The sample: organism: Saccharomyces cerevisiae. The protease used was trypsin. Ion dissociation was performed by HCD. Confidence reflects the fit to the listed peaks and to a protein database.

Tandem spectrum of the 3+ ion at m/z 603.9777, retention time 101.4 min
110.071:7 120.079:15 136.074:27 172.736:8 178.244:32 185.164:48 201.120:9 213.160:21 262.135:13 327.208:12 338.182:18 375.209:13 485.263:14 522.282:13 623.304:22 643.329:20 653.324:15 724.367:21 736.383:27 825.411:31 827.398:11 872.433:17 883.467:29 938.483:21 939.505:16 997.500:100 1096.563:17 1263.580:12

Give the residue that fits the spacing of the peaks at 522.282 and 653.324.
A gap of 131.042 fits methionine (M), residue mass 131.040.

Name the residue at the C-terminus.
K = lysine.

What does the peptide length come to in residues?
Residues: 16.

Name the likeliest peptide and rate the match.
#1 THVFSATQLTAMFIDK [98%]

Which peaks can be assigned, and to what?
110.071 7 imm H
120.079 15 imm F
136.074 27 none
172.736 8 none
178.244 32 none
185.164 48 none
201.120 9 none
213.160 21 none
262.135 13 y2
327.208 12 none
338.182 18 b3
375.209 13 none
485.263 14 none
522.282 13 y4
623.304 22 none
643.329 20 b6
653.324 15 y5
724.367 21 y6
736.383 27 none
825.411 31 y7
827.398 11 none
872.433 17 b8
883.467 29 none
938.483 21 y8
939.505 16 none
997.500 100 none
1096.563 17 none
1263.580 12 none

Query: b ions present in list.
b3, b6 and b8.

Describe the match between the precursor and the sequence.
The calculated m/z equals 603.9783; accordingly, the error equals -1.0 ppm.